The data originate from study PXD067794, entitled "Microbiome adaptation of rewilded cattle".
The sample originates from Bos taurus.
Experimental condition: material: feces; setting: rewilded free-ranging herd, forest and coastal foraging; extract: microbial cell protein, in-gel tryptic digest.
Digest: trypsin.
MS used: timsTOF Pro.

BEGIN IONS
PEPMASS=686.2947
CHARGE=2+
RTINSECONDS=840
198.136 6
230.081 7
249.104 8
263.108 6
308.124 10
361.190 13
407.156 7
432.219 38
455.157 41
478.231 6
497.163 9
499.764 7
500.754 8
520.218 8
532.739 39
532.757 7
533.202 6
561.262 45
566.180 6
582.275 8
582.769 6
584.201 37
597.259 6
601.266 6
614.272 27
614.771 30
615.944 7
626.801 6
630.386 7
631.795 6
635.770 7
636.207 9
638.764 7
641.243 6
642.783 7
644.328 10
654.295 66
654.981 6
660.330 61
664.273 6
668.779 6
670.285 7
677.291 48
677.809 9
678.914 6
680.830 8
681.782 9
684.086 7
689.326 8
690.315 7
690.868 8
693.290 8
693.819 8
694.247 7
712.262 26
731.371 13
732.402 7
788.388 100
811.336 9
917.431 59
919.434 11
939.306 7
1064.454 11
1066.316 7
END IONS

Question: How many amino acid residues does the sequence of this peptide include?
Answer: A total of 13 residues.

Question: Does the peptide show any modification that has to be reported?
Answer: Yes, specifically oxidation on M4.

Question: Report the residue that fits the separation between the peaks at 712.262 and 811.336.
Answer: Gap 99.074: valine (V), residue mass 99.068.

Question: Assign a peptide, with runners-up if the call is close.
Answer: SGYM[+15.9949]EGAVEAGER, 99%

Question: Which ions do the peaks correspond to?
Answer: 432.219: y4, 561.262: y5, 660.330: y6, 731.371: y7, 788.388: y8, 917.431: y9, 1064.454: y10, 532.739: y10^2+, 614.272: y11^2+, 642.783: y12^2+, 308.124: b3, 455.157: b4, 584.201: b5, 712.262: b7, 811.336: b8, 694.247: b7-H2O, 654.295: precursor-CH4SO^2+, 677.291: precursor-H2O^2+, 614.771: y11^2+ 13C

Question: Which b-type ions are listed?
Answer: b3, b4, b5, b7 and b8.

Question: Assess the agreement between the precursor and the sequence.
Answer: Calculated m/z 686.2959 implies an error of -1.7 ppm.

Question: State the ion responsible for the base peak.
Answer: The peak at m/z 788.388 is y8: the last 8 residues (GAVEAGER), charge 1+.

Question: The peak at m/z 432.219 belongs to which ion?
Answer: That's y4 at m/z 432.219, in other words the last 4 residues (AGER), charge 1+.